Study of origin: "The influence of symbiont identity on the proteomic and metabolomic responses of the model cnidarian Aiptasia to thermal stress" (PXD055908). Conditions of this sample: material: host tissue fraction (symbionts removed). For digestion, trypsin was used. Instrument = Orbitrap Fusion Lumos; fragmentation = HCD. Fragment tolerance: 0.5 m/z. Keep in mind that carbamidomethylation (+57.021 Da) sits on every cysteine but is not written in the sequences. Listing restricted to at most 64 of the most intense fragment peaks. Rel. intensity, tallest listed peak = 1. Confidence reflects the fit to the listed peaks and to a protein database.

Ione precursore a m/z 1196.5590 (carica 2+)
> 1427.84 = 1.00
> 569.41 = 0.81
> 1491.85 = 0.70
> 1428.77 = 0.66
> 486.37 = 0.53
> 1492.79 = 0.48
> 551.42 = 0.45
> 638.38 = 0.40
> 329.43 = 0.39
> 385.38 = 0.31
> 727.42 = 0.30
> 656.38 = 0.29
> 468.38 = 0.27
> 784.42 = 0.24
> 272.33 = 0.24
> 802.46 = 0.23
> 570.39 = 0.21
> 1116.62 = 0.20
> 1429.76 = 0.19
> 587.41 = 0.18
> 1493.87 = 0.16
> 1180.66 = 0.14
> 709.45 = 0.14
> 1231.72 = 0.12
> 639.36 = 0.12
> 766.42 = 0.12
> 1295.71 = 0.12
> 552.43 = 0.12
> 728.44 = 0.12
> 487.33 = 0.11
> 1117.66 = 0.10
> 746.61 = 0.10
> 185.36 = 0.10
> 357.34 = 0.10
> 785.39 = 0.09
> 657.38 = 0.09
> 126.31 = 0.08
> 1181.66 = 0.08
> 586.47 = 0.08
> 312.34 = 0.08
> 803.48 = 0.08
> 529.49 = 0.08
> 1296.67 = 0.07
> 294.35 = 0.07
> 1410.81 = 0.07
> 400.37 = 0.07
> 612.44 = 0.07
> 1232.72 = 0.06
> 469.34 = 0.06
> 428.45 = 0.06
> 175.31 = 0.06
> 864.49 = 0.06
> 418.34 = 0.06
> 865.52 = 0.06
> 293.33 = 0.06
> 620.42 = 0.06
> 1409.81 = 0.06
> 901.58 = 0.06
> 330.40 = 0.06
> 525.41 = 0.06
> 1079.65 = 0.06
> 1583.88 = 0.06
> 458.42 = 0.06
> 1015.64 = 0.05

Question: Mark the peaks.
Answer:
175.31 y1 +R
272.33 y2 +P
329.43 y3 +G
428.45 y4 +V
529.49 y5 +T
864.49 y8 +STM[Oxidation]
1180.66 y11 +TNT
1295.71 y12 +D
1491.85 y14 +PV
746.61 y14++
385.38 b3 +[Gln->pyro-Glu]-QCL
486.37 b4 +T
587.41 b5 +T
802.46 b8 +SAG
901.58 b9 +V
1427.84 b14
312.34 y3-NH3
468.38 b4-H2O
569.41 b5-H2O
656.38 b6-H2O
727.42 b7-H2O
784.42 b8-H2O
1409.81 b14-H2O
1410.81 b14-NH3
357.34 a3
458.42 a4
487.33 b4 iso1
803.48 b8 iso1
1181.66 y11 iso1
1428.77 b14 iso1
1492.79 y14 iso1

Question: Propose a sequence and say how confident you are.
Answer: [Gln->pyro-Glu]-QCLTTSAGVPVDTNTSTM[Oxidation]TVGPR
ID confidence: 99%